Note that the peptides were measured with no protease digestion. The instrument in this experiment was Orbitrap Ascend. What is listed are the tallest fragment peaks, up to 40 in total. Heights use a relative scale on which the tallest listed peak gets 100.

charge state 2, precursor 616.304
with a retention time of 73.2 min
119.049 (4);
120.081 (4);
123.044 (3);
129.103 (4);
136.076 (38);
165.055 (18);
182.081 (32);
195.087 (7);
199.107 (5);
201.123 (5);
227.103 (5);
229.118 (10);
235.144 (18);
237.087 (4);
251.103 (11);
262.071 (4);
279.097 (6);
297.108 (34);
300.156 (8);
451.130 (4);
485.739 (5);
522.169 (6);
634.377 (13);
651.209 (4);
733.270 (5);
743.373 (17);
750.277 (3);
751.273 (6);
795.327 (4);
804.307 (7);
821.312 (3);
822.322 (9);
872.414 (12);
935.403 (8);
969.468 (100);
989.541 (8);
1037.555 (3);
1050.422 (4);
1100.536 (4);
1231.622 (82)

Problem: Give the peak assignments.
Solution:
- 182.081: y1
- 743.373: y5
- 872.414: y6
- 969.468: y7
- 235.144: a2
- 199.107: int(PE-CO)
- 227.103: int(PE)
- 136.076: immonium Y

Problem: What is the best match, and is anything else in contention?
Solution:
#1 YVPEEIYRY 0.99